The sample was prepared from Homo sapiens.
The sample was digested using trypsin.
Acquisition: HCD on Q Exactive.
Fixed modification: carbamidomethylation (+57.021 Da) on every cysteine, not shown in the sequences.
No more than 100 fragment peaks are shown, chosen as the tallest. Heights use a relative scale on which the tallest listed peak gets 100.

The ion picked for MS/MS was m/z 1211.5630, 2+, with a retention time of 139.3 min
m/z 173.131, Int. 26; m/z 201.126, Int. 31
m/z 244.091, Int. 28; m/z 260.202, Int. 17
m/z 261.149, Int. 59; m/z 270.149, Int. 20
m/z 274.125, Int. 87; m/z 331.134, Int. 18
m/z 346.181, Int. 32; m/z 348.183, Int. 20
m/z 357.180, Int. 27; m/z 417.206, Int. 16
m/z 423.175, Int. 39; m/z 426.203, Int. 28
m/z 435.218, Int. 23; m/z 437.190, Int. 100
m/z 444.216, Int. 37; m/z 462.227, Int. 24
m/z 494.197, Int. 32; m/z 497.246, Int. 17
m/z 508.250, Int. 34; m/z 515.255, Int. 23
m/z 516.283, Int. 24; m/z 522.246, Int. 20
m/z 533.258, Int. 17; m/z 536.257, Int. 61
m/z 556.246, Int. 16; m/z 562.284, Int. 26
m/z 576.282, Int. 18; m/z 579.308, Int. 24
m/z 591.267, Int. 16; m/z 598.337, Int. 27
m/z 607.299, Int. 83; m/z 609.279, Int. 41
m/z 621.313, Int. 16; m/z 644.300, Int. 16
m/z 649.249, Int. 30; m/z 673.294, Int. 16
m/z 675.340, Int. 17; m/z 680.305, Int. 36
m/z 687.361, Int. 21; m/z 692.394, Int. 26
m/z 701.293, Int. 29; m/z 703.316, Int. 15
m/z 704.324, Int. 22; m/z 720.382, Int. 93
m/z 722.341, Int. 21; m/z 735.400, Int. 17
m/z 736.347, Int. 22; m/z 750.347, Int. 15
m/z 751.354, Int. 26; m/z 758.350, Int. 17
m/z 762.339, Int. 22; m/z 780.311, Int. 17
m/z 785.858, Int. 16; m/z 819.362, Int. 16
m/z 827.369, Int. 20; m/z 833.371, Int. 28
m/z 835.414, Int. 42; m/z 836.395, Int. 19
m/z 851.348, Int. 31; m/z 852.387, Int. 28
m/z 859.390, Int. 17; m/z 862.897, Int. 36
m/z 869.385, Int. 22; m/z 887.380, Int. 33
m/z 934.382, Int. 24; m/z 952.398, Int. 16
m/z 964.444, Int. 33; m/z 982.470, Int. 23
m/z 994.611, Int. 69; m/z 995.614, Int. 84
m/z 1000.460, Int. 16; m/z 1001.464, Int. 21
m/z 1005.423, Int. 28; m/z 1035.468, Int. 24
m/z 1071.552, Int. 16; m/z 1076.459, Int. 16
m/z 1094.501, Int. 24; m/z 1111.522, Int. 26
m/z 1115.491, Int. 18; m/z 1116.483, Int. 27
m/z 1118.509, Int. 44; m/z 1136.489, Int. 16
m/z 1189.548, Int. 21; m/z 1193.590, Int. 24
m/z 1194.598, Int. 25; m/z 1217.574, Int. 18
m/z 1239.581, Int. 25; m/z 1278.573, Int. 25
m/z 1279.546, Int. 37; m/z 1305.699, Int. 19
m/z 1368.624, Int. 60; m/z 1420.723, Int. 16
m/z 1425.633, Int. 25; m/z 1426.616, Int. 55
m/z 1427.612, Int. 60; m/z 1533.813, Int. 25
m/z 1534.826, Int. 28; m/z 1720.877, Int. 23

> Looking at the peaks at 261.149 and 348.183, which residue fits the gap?
The spacing comes out at 87.034. That corresponds to serine (S), residue mass 87.032.

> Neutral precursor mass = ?
2421.111 Da, from (m/z − 1.00728) × 2.

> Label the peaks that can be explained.
261.149 -> y2 +LE; 348.183 -> y3 +S; 435.218 -> y4 +S; 522.246 -> y5 +S; 609.279 -> y6 +S; 751.354 -> y8 +AA; 274.125 -> b2 +LC; 437.190 -> b3 +Y; 536.257 -> b4 +V; 607.299 -> b5 +A; 720.382 -> b6 +L; 835.414 -> b7 +D; 982.470 -> b8 +F; 1111.522 -> b9 +E; 1239.581 -> b10 +Q; 1368.624 -> b11 +E; 417.206 -> y4-H2O; 591.267 -> y6-H2O; 423.175 -> int. CYV

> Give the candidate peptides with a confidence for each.
LCYVALDFEQEMATAASSSSLE
Confidence: 99%

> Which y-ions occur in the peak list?
y2, y3, y4, y5, y6 and y8.

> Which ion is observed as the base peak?
Peak at m/z 437.190, assigned b3: the first 3 residues (LCY), charge 1+.

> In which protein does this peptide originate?
Actin, cytoplasmic 2 (ACTG1, P63261), residues 216 to 237; the same sequence is also encoded elsewhere (other genes: 2).